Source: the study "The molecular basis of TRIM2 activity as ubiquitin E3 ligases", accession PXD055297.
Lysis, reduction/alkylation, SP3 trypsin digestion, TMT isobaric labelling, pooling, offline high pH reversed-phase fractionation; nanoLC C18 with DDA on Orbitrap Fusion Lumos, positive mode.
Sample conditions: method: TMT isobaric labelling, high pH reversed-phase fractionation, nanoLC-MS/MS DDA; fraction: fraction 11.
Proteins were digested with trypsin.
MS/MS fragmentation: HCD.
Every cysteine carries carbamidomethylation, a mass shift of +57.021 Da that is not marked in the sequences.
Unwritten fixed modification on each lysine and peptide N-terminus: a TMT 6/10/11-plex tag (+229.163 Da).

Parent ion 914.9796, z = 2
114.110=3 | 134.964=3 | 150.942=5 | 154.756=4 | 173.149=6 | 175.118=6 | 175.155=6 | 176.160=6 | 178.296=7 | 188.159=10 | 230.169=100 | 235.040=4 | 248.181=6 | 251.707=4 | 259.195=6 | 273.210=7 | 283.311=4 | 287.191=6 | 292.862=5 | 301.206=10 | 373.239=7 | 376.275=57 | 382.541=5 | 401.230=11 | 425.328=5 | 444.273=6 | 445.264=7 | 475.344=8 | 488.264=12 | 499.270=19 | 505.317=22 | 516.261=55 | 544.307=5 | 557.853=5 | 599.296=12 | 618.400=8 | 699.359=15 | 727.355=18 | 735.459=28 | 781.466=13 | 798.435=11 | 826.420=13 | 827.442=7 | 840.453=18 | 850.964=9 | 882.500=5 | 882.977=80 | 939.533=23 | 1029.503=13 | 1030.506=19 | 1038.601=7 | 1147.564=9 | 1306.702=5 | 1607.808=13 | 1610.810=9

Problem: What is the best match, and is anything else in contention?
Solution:
1. GNDM(ox)QVGTYIEK | 99%

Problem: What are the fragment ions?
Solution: [(230.169, "whole tag"), (259.195, "a1+"), (287.191, "b1+"), (373.239, "a2+"), (376.275, "y1+"), (401.230, "b2+"), (488.264, "a3+"), (505.317, "y2+"), (516.261, "b3+"), (599.296, "b4-CH4SO+"), (618.400, "y3+"), (727.355, "b5-CH4SO+"), (781.466, "y4+"), (826.420, "b6-CH4SO+"), (882.977, "precursor-CH4SO++"), (939.533, "y6+"), (1038.601, "y7+")]

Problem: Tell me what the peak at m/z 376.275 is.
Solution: You are looking at y1+ at m/z 376.275, which corresponds to the last residue (K), charge 1+.

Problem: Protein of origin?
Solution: NADH-ubiquinone oxidoreductase 75 kDa subunit, mitochondrial (NDUFS1, P28331, Homo sapiens), residues 201 to 212 (shared; other genes: 1).

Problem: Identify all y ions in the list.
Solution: y1, y2, y3, y4, y6 and y7.